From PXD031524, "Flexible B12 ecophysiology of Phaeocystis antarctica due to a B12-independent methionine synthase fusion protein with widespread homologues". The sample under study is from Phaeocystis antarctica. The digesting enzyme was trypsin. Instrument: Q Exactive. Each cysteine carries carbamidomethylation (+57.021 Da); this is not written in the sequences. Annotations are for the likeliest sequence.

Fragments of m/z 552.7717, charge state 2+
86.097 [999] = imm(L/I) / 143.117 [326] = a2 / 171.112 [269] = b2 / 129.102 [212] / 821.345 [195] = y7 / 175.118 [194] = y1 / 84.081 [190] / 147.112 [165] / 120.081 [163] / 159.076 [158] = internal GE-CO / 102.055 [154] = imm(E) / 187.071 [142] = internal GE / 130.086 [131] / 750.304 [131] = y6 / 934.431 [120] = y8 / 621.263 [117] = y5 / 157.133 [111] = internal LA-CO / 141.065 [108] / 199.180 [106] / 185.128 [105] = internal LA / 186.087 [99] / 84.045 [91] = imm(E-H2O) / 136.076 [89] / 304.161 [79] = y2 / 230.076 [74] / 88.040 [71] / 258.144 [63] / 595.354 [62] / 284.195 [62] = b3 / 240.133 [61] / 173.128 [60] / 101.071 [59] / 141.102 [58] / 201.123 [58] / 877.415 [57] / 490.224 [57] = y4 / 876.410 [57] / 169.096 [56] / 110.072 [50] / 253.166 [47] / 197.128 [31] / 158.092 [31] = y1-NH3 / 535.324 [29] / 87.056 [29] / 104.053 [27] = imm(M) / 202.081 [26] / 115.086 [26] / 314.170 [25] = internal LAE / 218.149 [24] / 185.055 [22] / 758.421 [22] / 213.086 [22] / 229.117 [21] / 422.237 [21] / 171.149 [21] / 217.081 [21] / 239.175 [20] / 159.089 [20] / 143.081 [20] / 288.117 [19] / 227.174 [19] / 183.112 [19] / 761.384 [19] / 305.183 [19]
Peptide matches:
* AVLAEMGEER [0.99]
Mods: none; Molecular formula: C45H77N13O17S; Cleavages seen: 7 of 9; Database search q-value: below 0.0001; Order not fixed by the main ion series: A1-V2, G7-E8